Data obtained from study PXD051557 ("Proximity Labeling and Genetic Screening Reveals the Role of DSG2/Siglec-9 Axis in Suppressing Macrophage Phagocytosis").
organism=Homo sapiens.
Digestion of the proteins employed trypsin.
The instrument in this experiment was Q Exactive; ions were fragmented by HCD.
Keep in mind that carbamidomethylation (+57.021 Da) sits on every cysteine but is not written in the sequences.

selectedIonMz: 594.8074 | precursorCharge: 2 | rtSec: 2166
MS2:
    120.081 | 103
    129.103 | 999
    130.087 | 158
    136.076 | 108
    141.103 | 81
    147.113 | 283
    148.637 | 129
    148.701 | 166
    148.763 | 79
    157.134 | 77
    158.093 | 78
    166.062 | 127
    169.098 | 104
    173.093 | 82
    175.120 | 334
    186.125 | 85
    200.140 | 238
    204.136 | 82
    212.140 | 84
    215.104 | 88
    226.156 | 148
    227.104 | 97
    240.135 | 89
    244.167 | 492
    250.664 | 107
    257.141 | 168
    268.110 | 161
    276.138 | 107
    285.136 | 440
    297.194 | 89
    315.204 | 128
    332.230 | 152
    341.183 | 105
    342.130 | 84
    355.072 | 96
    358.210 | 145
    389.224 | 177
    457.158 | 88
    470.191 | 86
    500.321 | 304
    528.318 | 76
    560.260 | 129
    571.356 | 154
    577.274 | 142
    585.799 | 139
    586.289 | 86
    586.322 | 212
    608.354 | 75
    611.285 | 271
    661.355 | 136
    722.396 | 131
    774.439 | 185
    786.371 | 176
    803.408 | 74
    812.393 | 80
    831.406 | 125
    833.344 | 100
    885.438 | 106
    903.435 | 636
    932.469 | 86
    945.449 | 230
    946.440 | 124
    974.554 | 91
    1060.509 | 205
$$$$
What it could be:
1. KGDSCLGINPK (confidence 0.99)
Mods: only the fixed ones | Share of listed intensity explained: 33% | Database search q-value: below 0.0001 | Protein match: Nuclear exosome regulator NRDE2 (NRDE2, Q9H7Z3) | Taxon: Homo sapiens
Identified fragments:
mz,ion
129.103,y1-18
244.167,y2
147.113,y1
945.449,b9
1060.509,y10
130.087,y1-17
226.156,y2-18
358.210,y3
585.799,precursor-18(2+)
831.406,b8
341.183,y3-17
169.098,b2-17
586.289,precursor-17(2+)
186.125,b2
528.318,y5
803.408,a8